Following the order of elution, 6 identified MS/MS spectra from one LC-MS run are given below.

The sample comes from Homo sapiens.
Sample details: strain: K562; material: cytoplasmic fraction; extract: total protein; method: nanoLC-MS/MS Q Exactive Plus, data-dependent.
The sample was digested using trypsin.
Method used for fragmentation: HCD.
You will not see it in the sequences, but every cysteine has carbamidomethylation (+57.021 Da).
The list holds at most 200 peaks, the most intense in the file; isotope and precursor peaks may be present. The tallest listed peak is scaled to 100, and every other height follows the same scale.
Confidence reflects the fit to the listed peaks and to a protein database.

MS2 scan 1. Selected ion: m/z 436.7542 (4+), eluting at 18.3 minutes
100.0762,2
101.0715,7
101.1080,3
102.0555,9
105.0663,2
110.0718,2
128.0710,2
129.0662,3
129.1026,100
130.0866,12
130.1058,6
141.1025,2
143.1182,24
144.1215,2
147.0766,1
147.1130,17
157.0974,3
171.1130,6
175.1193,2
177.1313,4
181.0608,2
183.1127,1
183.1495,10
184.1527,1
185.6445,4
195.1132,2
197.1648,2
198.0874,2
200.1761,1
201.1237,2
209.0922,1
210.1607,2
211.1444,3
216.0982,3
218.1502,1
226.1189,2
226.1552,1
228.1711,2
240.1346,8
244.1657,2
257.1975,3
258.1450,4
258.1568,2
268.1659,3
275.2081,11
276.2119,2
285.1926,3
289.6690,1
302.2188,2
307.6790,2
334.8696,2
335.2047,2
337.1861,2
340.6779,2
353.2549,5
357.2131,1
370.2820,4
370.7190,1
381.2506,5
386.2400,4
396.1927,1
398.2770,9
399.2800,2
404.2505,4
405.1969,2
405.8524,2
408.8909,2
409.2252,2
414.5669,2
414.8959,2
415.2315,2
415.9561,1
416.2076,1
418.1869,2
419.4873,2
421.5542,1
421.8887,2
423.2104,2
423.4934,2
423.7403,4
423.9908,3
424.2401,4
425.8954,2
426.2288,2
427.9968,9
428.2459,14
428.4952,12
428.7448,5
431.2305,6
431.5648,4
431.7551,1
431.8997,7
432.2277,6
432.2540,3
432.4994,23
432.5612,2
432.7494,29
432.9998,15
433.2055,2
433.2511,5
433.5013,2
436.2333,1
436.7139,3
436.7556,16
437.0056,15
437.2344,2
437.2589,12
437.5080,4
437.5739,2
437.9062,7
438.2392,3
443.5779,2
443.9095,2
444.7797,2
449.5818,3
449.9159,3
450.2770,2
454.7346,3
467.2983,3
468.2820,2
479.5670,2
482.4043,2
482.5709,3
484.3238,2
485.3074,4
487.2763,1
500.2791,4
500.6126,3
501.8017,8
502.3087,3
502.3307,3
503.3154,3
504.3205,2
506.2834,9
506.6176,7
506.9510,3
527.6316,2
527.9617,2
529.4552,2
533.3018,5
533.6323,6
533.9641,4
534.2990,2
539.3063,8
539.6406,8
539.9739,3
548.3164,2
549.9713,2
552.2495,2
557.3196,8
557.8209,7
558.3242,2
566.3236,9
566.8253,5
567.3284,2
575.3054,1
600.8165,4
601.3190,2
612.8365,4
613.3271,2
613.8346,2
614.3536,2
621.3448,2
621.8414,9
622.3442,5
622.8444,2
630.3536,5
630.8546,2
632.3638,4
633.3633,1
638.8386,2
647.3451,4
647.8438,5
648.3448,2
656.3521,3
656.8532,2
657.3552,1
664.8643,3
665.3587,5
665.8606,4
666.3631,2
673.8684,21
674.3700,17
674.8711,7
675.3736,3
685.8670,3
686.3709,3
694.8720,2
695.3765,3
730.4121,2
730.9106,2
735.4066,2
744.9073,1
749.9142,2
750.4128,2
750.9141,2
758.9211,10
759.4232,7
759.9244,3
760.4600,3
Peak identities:
y1	147.1130
y2	275.2081
y3	404.2505
y4	503.3154
y5	632.3638
y6	760.4600
y7^2	444.7797
y8^2	501.8017
y8^3	334.8696
y9^2	566.3236
y10^2	630.3536
y11^2	673.8684
y11^3	449.5818
y12^2	730.4121
y12^3	487.2763
y13^2	758.9211
y13^3	506.2834
y14^3	539.3063
b2	228.1711
b3	285.1926
b4	398.2770
b5	485.3074
b11^2	621.3448
b11^3	414.5669
b13^2	735.4066
b14^3	533.3018
y1-H2O	129.1026
y1-NH3	130.0866
y3-H2O	386.2400
y5-H2O	614.3536
y5-H2O^2	307.6790
y9-H2O^2	557.3196
y10-NH3^2	621.8414
y11-H2O^2	664.8643
y11-NH3^2	665.3587
y13-H2O^2	749.9142
y13-NH3^2	750.4128
b2-H2O	210.1607
b2-NH3	211.1444
b3-NH3	268.1659
b4-NH3	381.2506
b5-H2O	467.2983
b5-NH3	468.2820
b10-NH3^2	548.3164
b11-NH3^2	612.8365
a1	101.1080
a2	200.1761
a3	257.1975
a4	370.2820
parent-H2O^4	432.2540
parent-NH3^4	432.4994
parent^4	436.7556
internal GIS-H2O	240.1346
internal GIS	258.1450
internal KEV	357.2131
immonium Q	101.0715
immonium E	102.0555
y1-H2O M+1	130.1058
y2 M+1	276.2119
y8^3 M+1	335.2047
b4 M+1	399.2800
parent-NH3^4 M+1	432.7494
parent-NH3^4 M+2	432.9998
parent-NH3^4 M+3	433.2511
parent^4 M+1	437.0056
parent^4 M+2	437.2589
parent^4 M+3	437.5080
y11^3 M+1	449.9159
y4 M+1	504.3205
y13^3 M+1	506.6176
y13^3 M+2	506.9510
b14^3 M+1	533.6323
b14^3 M+2	533.9641
b14^3 M+3	534.2990
y14^3 M+1	539.6406
y14^3 M+2	539.9739
y9-H2O^2 M+1	557.8209
y9-H2O^2 M+2	558.3242
y9^2 M+1	566.8253
y9^2 M+2	567.3284
y10-NH3^2 M+1	622.3442
y10-NH3^2 M+2	622.8444
y10^2 M+1	630.8546
y5 M+1	633.3633
y11-NH3^2 M+1	665.8606
y11-NH3^2 M+2	666.3631
y11^2 M+1	674.3700
y11^2 M+2	674.8711
y11^2 M+3	675.3736
y12^2 M+1	730.9106
y13-NH3^2 M+1	750.9141
y13^2 M+1	759.4232
y13^2 M+2	759.9244
Match: KVGISQENKKEVEKK [almost certain]
PTMs: none | Elemental formula: C75H134N22O25 | Bonds covered: 14 of 14

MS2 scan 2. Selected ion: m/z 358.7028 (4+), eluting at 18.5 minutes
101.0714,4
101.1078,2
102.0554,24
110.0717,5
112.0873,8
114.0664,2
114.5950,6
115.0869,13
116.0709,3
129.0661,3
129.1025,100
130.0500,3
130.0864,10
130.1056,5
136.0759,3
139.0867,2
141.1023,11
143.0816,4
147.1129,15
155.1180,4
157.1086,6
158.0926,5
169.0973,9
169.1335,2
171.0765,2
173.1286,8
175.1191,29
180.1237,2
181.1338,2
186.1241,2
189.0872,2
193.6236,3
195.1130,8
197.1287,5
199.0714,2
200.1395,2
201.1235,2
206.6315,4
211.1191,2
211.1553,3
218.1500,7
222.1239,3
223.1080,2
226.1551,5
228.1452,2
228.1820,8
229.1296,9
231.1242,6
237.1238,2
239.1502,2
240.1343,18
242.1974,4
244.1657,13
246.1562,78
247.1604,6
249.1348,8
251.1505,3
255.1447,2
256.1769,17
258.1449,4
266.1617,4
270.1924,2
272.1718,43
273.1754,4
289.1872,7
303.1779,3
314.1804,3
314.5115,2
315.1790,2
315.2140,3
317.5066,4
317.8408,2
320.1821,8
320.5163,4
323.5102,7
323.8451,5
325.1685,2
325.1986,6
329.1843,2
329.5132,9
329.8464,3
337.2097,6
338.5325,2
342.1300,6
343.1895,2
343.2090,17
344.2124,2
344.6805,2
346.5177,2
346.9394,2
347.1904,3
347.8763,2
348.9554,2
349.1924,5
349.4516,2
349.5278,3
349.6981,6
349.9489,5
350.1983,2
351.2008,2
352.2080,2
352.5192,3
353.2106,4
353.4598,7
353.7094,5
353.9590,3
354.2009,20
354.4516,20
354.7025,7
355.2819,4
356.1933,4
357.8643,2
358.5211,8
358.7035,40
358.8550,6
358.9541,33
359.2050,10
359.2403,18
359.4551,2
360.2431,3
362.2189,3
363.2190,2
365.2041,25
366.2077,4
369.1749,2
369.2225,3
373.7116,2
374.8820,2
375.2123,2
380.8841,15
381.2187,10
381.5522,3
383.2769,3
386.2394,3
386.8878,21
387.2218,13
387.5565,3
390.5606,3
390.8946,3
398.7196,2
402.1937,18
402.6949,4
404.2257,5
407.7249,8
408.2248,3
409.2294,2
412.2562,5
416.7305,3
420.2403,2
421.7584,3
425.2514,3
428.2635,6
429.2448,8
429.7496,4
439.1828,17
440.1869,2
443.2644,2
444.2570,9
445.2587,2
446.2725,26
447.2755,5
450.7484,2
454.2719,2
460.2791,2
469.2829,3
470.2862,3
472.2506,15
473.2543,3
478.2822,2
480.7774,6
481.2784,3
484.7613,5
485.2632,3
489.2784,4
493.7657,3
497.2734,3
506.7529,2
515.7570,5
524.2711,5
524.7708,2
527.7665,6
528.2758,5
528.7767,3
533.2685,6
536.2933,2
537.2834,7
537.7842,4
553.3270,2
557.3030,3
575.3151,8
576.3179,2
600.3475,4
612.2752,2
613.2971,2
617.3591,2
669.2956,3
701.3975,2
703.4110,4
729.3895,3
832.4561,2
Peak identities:
y1	175.1191
y2	246.1562
y3^2	180.1237
y4	446.2725
y5	575.3151
y6	703.4110
y7	832.4561
y7^2	416.7305
y8^2	480.7774
b2	256.1769
b3	343.2090
b4	472.2506
b5	600.3475
b6	729.3895
b7^2	429.2448
b8^2	493.7657
b8^3	329.5132
b9^2	537.2834
y1-H2O	157.1086
y1-NH3	158.0926
y2-H2O	228.1452
y2-NH3	229.1296
y4-H2O	428.2635
y5-H2O	557.3030
y7-H2O^2	407.7249
y9-H2O^2	536.2933
b2-NH3	239.1502
b3-H2O	325.1986
b6-H2O^2	356.1933
b7-H2O^2	420.2403
b8-H2O^2	484.7613
b9-H2O^2	528.2758
a2	228.1820
a3	315.2140
a4	444.2570
a6	701.3975
parent-H2O^4	354.2009
parent^4	358.7035
internal KEK	386.2394
immonium K	101.1078
immonium E	102.0554
immonium R-NH3	112.0873
y2 M+1	247.1604
b8^3 M+1	329.8464
b3 M+1	344.2124
parent-H2O^4 M+1	354.4516
parent-H2O^4 M+2	354.7025
parent^4 M+1	358.9541
parent^4 M+2	359.2050
parent^4 M+3	359.4551
y7-H2O^2 M+1	408.2248
b7^2 M+1	429.7496
a4 M+1	445.2587
y4 M+1	447.2755
b4 M+1	473.2543
y8^2 M+1	481.2784
b8-H2O^2 M+1	485.2632
b9-H2O^2 M+1	528.7767
b9^2 M+1	537.7842
y5 M+1	576.3179
Match: RVSEKEKESIAR [almost certain]
PTMs: none | Elemental formula: C59H106N20O21 | Bonds covered: 10 of 11

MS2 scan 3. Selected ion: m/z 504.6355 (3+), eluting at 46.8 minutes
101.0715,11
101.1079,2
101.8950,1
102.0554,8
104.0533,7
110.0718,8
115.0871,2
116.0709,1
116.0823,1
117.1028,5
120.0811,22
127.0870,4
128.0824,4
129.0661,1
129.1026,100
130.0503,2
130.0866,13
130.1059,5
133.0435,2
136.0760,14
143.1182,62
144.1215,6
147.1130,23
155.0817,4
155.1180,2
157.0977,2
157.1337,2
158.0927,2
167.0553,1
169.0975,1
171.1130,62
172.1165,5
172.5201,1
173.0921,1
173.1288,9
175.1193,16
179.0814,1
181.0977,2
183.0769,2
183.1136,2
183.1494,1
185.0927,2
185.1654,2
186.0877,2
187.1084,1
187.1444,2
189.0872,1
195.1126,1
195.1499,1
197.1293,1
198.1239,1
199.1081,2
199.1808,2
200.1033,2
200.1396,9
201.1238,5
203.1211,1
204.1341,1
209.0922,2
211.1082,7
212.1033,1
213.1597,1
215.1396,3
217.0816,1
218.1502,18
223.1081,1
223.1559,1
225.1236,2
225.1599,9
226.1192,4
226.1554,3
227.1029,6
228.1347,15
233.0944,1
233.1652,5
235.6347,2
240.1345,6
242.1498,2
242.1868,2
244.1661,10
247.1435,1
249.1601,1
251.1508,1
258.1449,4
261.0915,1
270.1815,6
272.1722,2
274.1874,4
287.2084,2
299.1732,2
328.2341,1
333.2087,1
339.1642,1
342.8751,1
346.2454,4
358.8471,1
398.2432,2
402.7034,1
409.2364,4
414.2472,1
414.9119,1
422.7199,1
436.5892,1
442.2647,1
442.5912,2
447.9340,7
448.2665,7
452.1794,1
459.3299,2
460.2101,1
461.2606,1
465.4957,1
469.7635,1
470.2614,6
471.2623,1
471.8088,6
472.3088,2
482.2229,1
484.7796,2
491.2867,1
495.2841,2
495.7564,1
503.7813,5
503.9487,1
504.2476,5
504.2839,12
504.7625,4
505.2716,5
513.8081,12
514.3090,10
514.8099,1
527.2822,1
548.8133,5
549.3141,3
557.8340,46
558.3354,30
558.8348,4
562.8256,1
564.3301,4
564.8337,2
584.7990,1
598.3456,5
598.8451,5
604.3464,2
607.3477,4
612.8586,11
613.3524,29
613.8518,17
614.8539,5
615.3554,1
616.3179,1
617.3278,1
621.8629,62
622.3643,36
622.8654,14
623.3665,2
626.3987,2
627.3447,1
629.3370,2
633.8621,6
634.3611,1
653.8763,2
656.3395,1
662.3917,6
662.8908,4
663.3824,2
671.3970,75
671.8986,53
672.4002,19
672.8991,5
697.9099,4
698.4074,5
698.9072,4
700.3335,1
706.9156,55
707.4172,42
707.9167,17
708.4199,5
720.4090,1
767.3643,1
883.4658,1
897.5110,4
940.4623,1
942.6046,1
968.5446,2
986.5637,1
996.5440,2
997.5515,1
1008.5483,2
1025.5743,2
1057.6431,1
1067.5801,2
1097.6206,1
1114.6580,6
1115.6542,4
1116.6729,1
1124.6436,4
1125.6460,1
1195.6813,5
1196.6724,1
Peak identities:
y1	147.1130
y2	218.1502
y3	346.2454
y4	459.3299
y8	942.6046
y8^2	471.8088
y9	1057.6431
y10	1114.6580
y10^2	557.8340
y11^2	621.8629
y11^3	414.9119
y12^2	671.3970
y12^3	447.9340
y13^2	706.9156
b2	171.1130
b3	270.1815
b4	398.2432
y1-H2O	129.1026
y1-NH3	130.0866
y2-H2O	200.1396
y2-NH3	201.1238
y3-H2O	328.2341
y11-H2O^2	612.8586
y11-NH3^2	613.3524
y12-H2O^2	662.3917
y13-H2O^2	697.9099
y13-NH3^2	698.4074
a2	143.1182
a3	242.1868
internal QG-CO	158.0927
internal QG	186.0877
internal VQ	228.1347
internal AVQ	299.1732
internal ELKA	442.2647
immonium Q	101.0715
immonium K	101.1079
immonium E	102.0554
y1-H2O M+1	130.1059
a2 M+1	144.1215
b2 M+1	172.1165
y12^3 M+1	448.2665
y8^2 M+1	472.3088
y10^2 M+1	558.3354
y10^2 M+2	558.8348
y11-NH3^2 M+1	613.8518
y11^2 M+1	622.3643
y11^2 M+2	622.8654
y11^2 M+3	623.3665
y12-H2O^2 M+1	662.8908
y12^2 M+1	671.8986
y12^2 M+2	672.4002
y12^2 M+3	672.8991
y13-NH3^2 M+1	698.9072
y13^2 M+1	707.4172
y13^2 M+2	707.9167
y13^2 M+3	708.4199
y10 M+1	1115.6542
Match: VAVQGDVVRELKAK [almost certain]
PTMs: none | Elemental formula: C66H118N20O20 | Bonds covered: 10 of 13

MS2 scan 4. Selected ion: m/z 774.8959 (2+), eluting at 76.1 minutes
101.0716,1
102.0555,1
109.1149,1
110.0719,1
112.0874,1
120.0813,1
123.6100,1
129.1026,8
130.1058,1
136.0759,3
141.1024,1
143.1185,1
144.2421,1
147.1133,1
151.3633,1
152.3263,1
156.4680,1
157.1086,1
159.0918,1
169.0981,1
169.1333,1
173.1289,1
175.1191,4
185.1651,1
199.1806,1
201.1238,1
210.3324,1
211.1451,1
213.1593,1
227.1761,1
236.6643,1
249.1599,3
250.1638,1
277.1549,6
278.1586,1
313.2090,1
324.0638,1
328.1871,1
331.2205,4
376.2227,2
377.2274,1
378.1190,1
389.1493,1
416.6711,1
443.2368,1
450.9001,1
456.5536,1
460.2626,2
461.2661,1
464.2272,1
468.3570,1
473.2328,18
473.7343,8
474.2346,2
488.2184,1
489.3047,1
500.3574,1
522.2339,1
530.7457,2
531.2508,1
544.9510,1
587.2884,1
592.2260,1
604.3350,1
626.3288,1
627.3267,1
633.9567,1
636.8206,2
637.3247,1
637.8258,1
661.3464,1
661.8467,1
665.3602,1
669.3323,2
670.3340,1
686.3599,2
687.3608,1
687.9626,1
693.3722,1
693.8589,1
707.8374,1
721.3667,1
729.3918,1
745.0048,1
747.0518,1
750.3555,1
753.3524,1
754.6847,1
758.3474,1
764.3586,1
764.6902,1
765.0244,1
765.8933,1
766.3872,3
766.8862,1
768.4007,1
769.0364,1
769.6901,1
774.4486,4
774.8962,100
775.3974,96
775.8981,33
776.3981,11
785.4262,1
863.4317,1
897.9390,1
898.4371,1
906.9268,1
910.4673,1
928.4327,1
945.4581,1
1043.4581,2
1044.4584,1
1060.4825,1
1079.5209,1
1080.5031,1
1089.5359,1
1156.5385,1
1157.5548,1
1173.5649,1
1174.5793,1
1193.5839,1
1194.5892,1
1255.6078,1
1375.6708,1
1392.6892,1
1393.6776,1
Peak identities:
y1	175.1191
y2	331.2205
y3	460.2626
y5	686.3599
y6	785.4262
y7	945.4581
y7^2	473.2328
y8	1060.4825
y8^2	530.7457
y9	1173.5649
y9^2	587.2884
y10^2	636.8206
b2	277.1549
b3	376.2227
b4	489.3047
b5	604.3350
b6	764.3586
b7	863.4317
b9	1089.5359
y1-H2O	157.1086
y2-H2O	313.2090
y3-NH3	443.2368
y5-NH3	669.3323
y6-NH3	768.4007
y7-NH3	928.4327
y7-H2O^2	464.2272
y8-NH3	1043.4581
y8-NH3^2	522.2339
y9-NH3	1156.5385
y10-NH3	1255.6078
a2	249.1599
parent-H2O^2	765.8933
parent-NH3^2	766.3872
parent^2	774.8962
internal LV-CO	185.1651
internal LV	213.1593
internal VLD	328.1871
internal LDC	389.1493
internal VLDC	488.2184
immonium E	102.0555
immonium R-NH3	112.0874
immonium Y	136.0759
a2 M+1	250.1638
b2 M+1	278.1586
b3 M+1	377.2274
y3 M+1	461.2661
y7^2 M+1	473.7343
y7^2 M+2	474.2346
y8^2 M+1	531.2508
y10^2 M+1	637.3247
y10^2 M+2	637.8258
y5-NH3 M+1	670.3340
y5 M+1	687.3608
parent-NH3^2 M+1	766.8862
parent^2 M+1	775.3974
parent^2 M+2	775.8981
parent^2 M+3	776.3981
y8-NH3 M+1	1044.4584
Match: YLVLDCVPEERR [almost certain]
PTMs: only the fixed ones | Elemental formula: C67H109N19O21S | Bonds covered: 9 of 11

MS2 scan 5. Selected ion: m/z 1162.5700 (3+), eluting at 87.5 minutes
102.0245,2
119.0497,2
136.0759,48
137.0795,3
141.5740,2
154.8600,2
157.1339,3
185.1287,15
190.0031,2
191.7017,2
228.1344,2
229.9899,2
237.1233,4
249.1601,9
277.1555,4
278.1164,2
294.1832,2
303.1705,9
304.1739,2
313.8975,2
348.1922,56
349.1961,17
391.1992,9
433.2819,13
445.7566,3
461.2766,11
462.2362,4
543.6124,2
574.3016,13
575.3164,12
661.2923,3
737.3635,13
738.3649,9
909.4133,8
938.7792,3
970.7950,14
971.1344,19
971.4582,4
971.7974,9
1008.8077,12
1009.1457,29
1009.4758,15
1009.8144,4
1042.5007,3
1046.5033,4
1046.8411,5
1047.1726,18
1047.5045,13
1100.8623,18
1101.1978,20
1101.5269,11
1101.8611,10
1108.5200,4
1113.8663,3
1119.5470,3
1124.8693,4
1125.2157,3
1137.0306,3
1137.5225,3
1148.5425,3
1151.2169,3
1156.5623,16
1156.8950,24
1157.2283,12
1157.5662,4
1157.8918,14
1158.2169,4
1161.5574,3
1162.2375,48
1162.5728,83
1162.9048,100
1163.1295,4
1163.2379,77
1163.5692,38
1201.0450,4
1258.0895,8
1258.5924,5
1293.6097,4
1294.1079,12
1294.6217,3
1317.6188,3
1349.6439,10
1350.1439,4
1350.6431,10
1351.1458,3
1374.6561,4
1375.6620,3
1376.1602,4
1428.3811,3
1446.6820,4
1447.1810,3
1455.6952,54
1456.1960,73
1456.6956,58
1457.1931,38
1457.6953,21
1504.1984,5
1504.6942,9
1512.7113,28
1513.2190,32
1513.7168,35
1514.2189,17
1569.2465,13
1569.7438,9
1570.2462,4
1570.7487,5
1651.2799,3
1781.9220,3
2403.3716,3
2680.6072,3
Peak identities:
y5	574.3016
y6	737.3635
y8	909.4133
y20^2	1201.0450
y23^2	1349.6439
y25^2	1455.6952
y26^2	1512.7113
y27^2	1569.2465
y27^3	1046.5033
y28^3	1100.8623
b2	185.1287
b3	348.1922
b4	461.2766
b5	575.3164
b24^2	1374.6561
y10-NH3	1148.5425
y25-H2O^2	1446.6820
y26-NH3^2	1504.1984
a2	157.1339
a4	433.2819
parent-NH3^3	1156.5623
parent^3	1162.2375
internal IN	228.1344
internal YI-CO	249.1601
internal YI	277.1555
internal YIN	391.1992
internal AYIN	462.2362
immonium Y	136.0759
immonium Y M+1	137.0795
b3 M+1	349.1961
y6 M+1	738.3649
y27^3 M+1	1046.8411
y28^3 M+1	1101.1978
y28^3 M+2	1101.5269
y28^3 M+3	1101.8611
parent-NH3^3 M+1	1156.8950
parent-NH3^3 M+2	1157.2283
parent-NH3^3 M+3	1157.5662
parent^3 M+1	1162.5728
parent^3 M+2	1162.9048
parent^3 M+3	1163.2379
y23^2 M+1	1350.1439
y23^2 M+2	1350.6431
y23^2 M+3	1351.1458
y25-H2O^2 M+1	1447.1810
y25^2 M+1	1456.1960
y25^2 M+2	1456.6956
y25^2 M+3	1457.1931
y26-NH3^2 M+1	1504.6942
y26^2 M+1	1513.2190
y26^2 M+2	1513.7168
y26^2 M+3	1514.2189
y27^2 M+1	1569.7438
y27^2 M+2	1570.2462
y27^2 M+3	1570.7487
Match: LAYINPDLALEEKNKGNECFQKGDYPQAMK with an M+1 precursor [highly likely]
PTMs: only the fixed ones | Elemental formula: C153H238N40O49S2 | Bonds covered: 9 of 29

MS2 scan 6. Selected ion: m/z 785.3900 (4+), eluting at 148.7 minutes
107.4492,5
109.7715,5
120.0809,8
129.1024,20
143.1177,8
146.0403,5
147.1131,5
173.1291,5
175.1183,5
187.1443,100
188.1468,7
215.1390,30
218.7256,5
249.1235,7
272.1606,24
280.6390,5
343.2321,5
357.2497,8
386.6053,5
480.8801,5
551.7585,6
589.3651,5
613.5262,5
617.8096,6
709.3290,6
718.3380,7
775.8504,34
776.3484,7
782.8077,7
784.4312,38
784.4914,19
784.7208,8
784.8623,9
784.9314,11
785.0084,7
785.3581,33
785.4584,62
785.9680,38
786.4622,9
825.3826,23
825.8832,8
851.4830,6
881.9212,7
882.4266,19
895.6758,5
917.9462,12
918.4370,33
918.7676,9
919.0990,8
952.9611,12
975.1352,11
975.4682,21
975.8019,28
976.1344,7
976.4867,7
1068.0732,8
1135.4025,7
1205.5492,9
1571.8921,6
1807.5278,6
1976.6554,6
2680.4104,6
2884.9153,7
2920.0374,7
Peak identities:
y1	147.1131
y8	976.4867
y10	1205.5492
y12^2	718.3380
y13^2	775.8504
y14^2	825.3826
y15^2	881.9212
y17^2	952.9611
y24^3	918.4370
y26^3	975.1352
b2	215.1390
b3	272.1606
y1-H2O	129.1024
y12-H2O^2	709.3290
a2	187.1443
a2 M+1	188.1468
y13^2 M+1	776.3484
y14^2 M+1	825.8832
y15^2 M+1	882.4266
y24^3 M+1	918.7676
y24^3 M+2	919.0990
y26^3 M+1	975.4682
y26^3 M+2	975.8019
y26^3 M+3	976.1344
Match: TLGLYGKDQQEAALVDMVNDGVEDLRCK with an M+1 precursor [highly likely]
PTMs: only the fixed ones | Elemental formula: C132H217N37O47S2 | Bonds covered: 11 of 27